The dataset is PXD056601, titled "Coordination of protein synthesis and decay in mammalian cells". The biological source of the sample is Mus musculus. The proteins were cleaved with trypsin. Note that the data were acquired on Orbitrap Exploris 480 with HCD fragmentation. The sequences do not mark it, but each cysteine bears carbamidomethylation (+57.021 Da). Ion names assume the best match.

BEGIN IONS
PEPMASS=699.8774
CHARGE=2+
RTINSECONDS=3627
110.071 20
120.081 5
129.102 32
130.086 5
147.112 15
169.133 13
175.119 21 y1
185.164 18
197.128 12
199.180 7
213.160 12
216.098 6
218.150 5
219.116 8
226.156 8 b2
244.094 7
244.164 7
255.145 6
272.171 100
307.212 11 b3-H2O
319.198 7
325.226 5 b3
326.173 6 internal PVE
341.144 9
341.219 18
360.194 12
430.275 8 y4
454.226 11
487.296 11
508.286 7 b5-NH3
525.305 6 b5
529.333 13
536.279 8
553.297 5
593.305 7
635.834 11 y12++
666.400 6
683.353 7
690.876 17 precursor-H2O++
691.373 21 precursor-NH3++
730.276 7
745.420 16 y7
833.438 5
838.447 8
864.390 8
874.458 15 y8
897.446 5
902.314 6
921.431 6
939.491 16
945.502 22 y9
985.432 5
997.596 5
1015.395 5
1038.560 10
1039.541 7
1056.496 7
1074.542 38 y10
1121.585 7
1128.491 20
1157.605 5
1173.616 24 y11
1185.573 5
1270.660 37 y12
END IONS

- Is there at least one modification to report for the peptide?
  None.

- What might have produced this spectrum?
  KPVEAESVEGVVR
Certainty: 90%

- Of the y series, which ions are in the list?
  y1, y4, y7, y8, y9, y10, y11 and y12.

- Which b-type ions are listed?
  b2, b3 and b5.